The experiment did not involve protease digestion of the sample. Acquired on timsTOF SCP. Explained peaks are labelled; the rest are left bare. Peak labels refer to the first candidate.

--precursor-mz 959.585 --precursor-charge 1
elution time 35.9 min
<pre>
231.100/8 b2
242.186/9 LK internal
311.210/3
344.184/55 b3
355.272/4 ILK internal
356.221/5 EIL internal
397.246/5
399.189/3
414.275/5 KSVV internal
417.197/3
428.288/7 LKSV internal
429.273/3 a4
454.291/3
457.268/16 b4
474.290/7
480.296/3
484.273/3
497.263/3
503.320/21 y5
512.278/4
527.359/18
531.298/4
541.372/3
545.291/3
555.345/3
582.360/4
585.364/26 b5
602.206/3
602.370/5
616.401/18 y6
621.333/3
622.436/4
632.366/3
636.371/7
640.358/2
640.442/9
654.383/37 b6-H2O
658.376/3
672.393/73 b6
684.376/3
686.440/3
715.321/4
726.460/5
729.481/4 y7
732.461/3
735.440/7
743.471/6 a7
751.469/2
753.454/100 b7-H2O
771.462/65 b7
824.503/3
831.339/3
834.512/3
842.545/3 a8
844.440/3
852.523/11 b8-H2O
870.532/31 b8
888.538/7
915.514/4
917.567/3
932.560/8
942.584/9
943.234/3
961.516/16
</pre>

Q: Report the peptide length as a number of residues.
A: 9 residues long.

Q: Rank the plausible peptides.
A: TEILKSVVA - 99%